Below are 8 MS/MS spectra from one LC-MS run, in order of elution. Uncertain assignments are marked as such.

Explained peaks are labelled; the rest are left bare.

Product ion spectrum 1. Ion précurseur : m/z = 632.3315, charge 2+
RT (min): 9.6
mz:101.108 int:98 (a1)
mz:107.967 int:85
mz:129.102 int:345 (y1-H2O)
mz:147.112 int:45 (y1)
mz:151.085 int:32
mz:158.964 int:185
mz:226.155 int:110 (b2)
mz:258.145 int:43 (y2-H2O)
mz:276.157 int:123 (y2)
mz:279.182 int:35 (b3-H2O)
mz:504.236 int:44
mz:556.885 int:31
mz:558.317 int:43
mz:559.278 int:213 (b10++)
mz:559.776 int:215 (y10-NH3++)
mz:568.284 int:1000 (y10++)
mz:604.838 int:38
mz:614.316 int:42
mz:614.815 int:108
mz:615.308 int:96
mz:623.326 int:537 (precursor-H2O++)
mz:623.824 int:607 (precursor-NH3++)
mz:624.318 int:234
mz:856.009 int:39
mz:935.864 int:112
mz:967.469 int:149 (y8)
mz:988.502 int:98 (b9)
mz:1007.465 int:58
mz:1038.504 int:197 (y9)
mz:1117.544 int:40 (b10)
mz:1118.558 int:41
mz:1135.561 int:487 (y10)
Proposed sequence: KPASEKPVEEK plus a sodium ion in place of a proton (+21.982 Da), site not determined
Probability correct: 90%
From protein: Histone H2B.11 (At5g59910, P40283) | Organism: Arabidopsis thaliana

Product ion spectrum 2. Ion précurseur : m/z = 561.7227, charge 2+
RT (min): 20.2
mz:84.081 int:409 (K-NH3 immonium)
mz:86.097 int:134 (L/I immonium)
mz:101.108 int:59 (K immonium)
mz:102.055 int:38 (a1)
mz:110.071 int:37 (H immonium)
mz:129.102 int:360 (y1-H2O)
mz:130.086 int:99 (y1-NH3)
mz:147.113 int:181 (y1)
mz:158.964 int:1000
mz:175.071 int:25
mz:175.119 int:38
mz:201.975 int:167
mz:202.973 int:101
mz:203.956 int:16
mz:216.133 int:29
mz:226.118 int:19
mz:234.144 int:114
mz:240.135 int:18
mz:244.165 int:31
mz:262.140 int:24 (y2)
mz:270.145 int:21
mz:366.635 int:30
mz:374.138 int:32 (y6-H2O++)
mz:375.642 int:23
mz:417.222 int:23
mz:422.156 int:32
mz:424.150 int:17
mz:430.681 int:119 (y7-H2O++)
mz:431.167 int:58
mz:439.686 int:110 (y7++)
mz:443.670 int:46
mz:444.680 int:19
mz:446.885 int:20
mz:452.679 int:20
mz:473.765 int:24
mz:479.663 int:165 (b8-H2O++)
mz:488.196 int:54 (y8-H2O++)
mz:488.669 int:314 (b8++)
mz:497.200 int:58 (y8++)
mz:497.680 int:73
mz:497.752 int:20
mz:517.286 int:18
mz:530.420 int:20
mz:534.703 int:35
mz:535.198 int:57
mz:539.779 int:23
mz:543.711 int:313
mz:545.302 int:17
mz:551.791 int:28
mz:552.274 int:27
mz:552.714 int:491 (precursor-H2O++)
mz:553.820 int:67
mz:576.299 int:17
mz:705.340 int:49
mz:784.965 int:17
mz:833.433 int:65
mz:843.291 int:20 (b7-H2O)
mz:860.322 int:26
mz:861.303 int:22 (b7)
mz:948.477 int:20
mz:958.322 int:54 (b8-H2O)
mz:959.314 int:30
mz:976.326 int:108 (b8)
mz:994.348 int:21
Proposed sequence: EDIQHEADK and a calcium ion in place of two protons (+37.947 Da), position not fixed by the fragments
Probability correct: 90%

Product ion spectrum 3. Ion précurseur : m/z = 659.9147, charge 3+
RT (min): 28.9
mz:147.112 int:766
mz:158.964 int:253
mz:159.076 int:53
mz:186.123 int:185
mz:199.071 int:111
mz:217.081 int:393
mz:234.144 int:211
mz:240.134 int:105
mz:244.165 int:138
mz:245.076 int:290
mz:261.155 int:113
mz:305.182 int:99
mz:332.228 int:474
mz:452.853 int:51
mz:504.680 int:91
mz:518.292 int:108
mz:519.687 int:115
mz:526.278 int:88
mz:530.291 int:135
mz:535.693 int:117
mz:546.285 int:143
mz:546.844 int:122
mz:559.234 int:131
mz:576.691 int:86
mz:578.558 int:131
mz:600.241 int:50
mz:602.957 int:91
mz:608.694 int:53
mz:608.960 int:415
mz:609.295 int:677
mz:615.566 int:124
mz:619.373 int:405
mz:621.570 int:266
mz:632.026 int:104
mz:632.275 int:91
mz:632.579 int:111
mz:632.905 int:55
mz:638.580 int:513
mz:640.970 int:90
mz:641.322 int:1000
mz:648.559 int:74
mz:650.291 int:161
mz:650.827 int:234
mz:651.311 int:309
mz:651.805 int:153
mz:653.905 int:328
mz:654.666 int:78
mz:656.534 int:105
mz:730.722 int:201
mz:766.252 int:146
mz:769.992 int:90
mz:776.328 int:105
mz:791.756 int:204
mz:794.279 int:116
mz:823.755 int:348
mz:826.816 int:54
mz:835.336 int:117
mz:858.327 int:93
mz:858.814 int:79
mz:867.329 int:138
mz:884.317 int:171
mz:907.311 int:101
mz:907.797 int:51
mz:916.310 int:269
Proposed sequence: no confident match

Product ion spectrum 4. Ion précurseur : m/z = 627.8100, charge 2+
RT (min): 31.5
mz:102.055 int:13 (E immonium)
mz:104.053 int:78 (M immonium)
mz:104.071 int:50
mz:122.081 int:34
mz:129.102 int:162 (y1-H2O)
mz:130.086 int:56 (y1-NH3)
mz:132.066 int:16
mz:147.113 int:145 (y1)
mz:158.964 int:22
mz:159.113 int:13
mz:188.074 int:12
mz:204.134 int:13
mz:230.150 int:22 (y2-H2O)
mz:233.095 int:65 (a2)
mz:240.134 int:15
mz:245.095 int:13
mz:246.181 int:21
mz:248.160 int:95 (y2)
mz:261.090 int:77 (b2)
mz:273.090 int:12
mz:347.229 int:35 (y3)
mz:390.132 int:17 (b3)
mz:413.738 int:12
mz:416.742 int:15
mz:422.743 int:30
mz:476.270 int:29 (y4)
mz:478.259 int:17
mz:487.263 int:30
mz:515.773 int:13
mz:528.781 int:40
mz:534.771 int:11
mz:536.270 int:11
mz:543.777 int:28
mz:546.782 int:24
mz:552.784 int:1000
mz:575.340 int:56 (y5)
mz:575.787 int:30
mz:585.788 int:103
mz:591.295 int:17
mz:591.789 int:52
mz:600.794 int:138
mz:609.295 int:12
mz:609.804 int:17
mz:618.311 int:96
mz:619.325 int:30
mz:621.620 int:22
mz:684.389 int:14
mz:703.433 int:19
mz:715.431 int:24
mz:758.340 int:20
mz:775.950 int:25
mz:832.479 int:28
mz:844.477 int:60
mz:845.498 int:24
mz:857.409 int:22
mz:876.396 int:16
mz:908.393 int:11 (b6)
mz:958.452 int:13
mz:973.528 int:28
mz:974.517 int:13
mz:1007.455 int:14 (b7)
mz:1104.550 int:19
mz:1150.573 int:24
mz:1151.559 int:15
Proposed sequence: MEEK[Hex]VEVTK
Probability correct: 50%

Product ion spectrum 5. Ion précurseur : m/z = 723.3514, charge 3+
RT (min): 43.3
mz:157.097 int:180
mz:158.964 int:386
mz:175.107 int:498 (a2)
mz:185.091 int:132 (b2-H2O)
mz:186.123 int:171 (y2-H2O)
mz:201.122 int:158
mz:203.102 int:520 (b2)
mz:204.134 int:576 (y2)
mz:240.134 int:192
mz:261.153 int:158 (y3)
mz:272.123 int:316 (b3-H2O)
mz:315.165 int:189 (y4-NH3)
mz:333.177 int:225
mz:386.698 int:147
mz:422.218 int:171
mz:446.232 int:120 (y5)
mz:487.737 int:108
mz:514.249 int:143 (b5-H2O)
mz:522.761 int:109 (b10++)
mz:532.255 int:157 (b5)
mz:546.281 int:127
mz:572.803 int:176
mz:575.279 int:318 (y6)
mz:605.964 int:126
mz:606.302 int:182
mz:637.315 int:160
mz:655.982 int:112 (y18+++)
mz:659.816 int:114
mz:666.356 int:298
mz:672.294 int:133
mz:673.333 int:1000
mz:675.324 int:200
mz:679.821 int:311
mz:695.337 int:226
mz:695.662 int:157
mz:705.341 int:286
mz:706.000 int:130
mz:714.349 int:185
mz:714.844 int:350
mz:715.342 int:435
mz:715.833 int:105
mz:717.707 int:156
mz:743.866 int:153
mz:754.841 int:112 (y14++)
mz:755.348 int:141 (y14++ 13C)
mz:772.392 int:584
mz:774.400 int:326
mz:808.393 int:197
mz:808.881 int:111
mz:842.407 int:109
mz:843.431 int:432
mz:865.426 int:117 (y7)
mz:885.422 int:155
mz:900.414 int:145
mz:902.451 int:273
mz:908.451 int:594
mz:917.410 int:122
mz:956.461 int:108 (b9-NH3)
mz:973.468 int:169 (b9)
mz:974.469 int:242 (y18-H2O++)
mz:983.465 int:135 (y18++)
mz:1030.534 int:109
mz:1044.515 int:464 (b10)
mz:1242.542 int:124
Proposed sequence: TTSLEKPSEAMAGK[Hex]ENAGGK
Probability correct: 90%
Chemical formula: C88H150N24O37S | Monoisotopic mass: 2167.0314 Da | Bond coverage: 10 of 19

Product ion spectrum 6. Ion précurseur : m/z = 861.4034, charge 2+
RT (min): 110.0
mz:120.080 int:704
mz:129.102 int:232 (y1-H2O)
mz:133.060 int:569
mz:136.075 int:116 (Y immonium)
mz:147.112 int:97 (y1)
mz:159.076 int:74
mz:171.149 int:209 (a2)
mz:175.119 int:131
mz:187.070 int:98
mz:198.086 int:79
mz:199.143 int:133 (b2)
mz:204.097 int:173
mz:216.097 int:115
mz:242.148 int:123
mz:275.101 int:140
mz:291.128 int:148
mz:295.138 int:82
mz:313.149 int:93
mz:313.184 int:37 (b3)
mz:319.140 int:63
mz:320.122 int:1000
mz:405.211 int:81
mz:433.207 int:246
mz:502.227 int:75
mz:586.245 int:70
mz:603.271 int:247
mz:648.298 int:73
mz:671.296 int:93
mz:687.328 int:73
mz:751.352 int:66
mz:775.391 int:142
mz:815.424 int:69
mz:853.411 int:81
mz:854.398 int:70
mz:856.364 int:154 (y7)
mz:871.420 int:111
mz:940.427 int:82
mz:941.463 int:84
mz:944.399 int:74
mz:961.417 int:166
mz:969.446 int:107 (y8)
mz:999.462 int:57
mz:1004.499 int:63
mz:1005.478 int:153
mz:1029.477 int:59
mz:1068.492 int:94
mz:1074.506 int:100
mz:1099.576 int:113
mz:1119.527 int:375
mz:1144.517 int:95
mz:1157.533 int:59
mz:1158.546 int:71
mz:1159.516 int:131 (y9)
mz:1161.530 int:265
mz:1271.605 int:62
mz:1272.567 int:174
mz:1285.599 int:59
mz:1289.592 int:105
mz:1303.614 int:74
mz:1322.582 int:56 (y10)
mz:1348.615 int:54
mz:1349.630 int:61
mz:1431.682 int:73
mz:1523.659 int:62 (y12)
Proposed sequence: VVNSYW[Trp->Kynurenin]LNEDSTYK
Probability correct: 40%

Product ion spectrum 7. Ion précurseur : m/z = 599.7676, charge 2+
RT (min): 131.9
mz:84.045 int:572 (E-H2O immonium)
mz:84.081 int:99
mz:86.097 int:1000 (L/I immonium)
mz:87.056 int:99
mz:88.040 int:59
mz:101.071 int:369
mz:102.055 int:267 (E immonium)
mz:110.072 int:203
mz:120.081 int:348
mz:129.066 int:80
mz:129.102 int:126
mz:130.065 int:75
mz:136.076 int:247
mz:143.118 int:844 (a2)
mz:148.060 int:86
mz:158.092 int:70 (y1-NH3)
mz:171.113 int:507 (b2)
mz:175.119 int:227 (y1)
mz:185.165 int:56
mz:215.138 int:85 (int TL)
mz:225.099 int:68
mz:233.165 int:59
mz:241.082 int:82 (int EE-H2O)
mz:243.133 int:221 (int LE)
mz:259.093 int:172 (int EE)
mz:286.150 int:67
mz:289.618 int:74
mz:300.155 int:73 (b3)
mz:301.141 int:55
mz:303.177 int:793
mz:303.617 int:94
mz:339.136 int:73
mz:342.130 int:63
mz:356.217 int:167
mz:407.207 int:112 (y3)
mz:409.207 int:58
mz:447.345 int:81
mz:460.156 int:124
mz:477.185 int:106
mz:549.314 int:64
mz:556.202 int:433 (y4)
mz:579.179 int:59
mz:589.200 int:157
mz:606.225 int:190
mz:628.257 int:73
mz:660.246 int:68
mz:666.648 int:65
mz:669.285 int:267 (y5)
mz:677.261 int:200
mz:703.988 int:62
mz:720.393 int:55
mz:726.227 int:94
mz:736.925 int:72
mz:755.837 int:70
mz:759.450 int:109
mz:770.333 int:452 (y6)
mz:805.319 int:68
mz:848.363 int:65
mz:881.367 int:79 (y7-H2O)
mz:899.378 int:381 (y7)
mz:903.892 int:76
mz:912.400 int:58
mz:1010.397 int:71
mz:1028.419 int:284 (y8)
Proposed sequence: GLEETLC[+45.9877]TMR
Probability correct: 90%
From protein: 12S seed storage protein CRB (CRB, P15456) | Organism: Arabidopsis thaliana

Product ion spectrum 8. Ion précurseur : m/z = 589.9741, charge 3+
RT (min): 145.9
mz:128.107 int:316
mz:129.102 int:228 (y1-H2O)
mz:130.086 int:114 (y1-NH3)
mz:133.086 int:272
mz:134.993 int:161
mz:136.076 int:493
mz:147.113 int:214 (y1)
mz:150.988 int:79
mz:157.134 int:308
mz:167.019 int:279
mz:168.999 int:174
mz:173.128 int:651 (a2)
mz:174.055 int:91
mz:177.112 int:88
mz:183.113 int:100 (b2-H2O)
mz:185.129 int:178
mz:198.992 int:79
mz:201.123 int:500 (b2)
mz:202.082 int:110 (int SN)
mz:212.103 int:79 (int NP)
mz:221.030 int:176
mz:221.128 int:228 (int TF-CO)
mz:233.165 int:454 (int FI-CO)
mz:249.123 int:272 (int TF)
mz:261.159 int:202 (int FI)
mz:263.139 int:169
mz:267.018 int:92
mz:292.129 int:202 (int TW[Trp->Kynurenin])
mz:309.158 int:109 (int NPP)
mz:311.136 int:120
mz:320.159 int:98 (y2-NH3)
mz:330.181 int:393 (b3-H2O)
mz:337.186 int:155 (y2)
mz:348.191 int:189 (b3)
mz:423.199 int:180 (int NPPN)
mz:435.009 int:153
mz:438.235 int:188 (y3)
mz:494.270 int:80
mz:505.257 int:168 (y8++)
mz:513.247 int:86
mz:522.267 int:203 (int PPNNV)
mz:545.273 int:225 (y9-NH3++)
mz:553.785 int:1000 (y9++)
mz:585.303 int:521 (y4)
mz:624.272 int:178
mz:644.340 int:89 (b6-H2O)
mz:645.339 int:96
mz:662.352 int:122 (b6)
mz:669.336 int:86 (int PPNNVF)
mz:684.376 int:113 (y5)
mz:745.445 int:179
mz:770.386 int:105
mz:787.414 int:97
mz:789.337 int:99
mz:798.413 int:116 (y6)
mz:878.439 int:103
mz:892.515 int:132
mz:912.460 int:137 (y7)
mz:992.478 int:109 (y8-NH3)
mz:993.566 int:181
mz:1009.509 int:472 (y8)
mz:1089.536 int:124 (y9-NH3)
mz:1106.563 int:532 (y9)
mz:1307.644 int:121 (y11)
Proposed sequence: VTFISNPPNNVFTW[Trp->Kynurenin]K
Probability correct: 90%
Chemical formula: C83H122N20O23 | Monoisotopic mass: 1766.8992 Da | Bond coverage: 12 of 14

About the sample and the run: The specimen is from Arabidopsis thaliana. Recorded for this sample: material: seedling nuclei; time: 10 days old; genotype: DEK3-GFP wild type; treatment: GFP immunoprecipitation; extract: anti-GFP pull-down of cross-linked nuclear extract. Protease for the digest: trypsin. Instrument: Q Exactive; fragmentation: HCD.